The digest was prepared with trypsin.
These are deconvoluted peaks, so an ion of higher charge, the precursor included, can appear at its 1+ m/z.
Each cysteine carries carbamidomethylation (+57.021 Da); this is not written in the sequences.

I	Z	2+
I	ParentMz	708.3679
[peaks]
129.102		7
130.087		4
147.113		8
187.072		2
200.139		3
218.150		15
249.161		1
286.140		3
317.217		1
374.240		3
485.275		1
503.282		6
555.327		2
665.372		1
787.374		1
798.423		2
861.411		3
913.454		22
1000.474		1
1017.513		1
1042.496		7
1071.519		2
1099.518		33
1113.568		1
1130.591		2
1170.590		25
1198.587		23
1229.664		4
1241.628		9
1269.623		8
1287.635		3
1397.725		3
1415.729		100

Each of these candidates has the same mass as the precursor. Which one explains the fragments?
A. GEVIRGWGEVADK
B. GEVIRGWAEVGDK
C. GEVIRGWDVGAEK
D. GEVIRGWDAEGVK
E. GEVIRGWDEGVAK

Option E, GEVIRGWDEGVAK. Matched b and y ions: 10 for A, 10 for B, 12 for C, 12 for D and 18 for E.

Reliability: very strong, 99%
Marked peaks: y1-H2O (129.102), y1-NH3 (130.087), y1 (147.113), b2 (187.072), y2-H2O (200.139), y2 (218.150), b3 (286.140), y3 (317.217), y4 (374.240), y5-H2O (485.275), y5 (503.282), b5 (555.327), b7 (798.423), y8 (861.411), b8 (913.454), y9 (1017.513), b9 (1042.496), a10 (1071.519), b10 (1099.518), y10-NH3 (1113.568), y10 (1130.591), a11 (1170.590), b11 (1198.587), y11 (1229.664), a12 (1241.628), b12 (1269.623), precursor (1415.729)